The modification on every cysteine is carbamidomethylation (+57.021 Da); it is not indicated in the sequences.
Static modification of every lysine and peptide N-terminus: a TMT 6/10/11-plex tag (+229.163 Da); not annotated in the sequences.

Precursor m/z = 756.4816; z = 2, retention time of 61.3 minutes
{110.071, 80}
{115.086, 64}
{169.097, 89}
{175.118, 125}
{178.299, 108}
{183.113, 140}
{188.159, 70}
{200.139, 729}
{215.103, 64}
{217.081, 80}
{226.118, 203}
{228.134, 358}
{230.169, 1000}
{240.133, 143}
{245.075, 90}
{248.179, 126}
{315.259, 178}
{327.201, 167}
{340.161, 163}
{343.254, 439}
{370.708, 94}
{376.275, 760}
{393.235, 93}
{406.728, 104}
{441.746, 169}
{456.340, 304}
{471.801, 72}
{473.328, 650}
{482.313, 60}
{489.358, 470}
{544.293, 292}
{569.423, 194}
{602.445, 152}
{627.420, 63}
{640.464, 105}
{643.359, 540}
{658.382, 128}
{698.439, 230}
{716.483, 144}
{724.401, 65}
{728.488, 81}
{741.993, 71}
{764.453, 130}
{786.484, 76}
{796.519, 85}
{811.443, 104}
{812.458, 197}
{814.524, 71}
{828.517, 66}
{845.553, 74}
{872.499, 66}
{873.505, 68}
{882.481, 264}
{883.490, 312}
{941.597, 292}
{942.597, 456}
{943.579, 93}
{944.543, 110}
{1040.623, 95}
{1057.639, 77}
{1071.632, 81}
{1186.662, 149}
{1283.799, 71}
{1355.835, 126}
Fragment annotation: y1 at 376.275, y2 at 473.328, y4 at 698.439, y5 2+ at 393.235, y6 at 872.499, b1 at 343.254, b2 at 456.340, b3 at 569.423, b4 at 640.464, b6 at 814.524, b6-H2O at 796.519, a1 at 315.259, cleaved tag at 230.169, y6 13C at 873.505
Proposed peptides: {"LILASSPQPK": "confident, 99%"}
Precursor mass error: -0.1 ppm | Matched intensity: 34% | Cleavages seen: 8 of 9 | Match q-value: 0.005 | Source protein: Protein FAM193A (Fam193a, Q8CGI1) | Protein's organism: Mus musculus

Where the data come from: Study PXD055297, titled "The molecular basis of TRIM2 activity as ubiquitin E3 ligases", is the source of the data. Species in the dataset: Homo sapiens and Mus musculus. Conditions of this sample: method: TMT isobaric labelling, high pH reversed-phase fractionation, nanoLC-MS/MS DDA; fraction: fraction 7. Digest: trypsin. Precursors were fragmented using HCD.